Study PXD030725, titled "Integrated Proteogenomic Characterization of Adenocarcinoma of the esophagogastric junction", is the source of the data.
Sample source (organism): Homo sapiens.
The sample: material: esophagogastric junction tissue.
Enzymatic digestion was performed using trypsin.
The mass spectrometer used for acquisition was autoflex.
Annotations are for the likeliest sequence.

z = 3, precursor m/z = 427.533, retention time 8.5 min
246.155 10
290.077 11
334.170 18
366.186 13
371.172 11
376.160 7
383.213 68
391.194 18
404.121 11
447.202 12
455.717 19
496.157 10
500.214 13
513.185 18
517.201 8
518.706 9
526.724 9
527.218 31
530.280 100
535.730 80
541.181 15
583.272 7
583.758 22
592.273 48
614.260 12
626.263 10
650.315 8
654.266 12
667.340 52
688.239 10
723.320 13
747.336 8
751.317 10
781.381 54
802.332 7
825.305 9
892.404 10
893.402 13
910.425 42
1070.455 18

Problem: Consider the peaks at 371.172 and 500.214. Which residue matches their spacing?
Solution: Peak-to-peak difference 129.042; matches glutamate (E), residue mass 129.043.

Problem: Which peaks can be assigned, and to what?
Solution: 246.155: y2; 383.213: y3; 530.280: y4; 667.340: y5; 334.170: y5(2+); 781.381: y6; 391.194: y6(2+); 910.425: y7; 455.717: y7(2+); 1070.455: y8; 535.730: y8(2+); 592.273: y9(2+); 371.172: b3; 500.214: b4; 614.260: b5; 751.317: b6; 376.160: b6(2+); 366.186: y3-17; 650.315: y5-17; 892.404: y7-18; 893.402: y7-17; 447.202: y7-17(2+); 526.724: y8-18(2+); 527.218: y8-17(2+); 583.272: y9-18(2+); 583.758: y9-17(2+); 723.320: a6; 290.077: internal-C[+57.0215]E; 404.121: internal-C[+57.0215]EN; 517.201: internal-LC[+57.0215]EN; 541.181: internal-C[+57.0215]ENH

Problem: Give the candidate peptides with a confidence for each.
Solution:
1) PLC[+57.0215]ENHFHAR	firm

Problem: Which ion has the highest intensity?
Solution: At m/z 530.280: y4, corresponding to the last 4 residues (FHAR), charge 1+.